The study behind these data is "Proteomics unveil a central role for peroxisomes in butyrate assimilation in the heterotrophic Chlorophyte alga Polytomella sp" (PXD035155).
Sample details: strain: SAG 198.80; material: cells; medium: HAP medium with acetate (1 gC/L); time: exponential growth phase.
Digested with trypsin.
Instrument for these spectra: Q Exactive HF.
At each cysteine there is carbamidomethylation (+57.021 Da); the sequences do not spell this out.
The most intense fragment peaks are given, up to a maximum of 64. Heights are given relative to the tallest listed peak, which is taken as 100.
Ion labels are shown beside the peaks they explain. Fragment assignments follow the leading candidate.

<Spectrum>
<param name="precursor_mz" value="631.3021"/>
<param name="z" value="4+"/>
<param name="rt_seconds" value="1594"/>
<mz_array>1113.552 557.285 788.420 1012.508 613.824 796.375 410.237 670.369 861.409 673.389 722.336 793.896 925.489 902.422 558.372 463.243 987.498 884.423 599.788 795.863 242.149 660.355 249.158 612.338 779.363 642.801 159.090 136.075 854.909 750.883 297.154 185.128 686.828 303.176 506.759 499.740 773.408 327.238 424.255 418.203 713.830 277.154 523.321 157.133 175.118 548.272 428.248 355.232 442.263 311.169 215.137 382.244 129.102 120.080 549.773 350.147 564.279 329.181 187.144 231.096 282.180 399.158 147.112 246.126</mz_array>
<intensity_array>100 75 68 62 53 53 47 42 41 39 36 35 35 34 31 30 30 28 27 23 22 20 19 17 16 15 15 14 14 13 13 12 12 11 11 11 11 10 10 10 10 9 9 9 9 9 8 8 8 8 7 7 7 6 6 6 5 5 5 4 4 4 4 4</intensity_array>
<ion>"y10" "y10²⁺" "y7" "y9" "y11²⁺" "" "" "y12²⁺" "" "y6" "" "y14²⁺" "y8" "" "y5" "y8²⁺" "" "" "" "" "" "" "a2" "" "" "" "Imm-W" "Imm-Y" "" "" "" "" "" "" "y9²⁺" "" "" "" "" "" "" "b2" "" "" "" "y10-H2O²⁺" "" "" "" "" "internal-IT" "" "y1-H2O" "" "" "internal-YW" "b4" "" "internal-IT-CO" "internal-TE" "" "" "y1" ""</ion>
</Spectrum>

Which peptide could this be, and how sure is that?
IYWTEENSCLITSHDDGVVRK [0.99]

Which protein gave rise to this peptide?
Eukaryotic translation initiation factor 3 subunit I (PPAR00522_LOCUS12993, A0A7S0V0Y0, Polytomella parva), residues 160 to 180.